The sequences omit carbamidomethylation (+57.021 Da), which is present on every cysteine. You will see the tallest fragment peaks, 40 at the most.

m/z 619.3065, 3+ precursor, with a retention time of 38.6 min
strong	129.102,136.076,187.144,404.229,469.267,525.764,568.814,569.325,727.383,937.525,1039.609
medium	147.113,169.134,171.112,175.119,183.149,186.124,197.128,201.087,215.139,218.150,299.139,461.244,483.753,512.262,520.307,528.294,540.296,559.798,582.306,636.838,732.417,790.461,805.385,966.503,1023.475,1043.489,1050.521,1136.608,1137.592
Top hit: YYEQPDNGVLNYPKR, tentative, 60%
Observed mass: 1854.898 Da
What each peak is:
immonium Y 136.076
a2+ 299.139
y1+ 175.119
y6+ 790.461
y11++ 636.838

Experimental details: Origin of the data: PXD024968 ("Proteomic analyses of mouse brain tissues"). Organism: Mus musculus. Proteins were cut into peptides with trypsin. Setup: Q Exactive HF, HCD.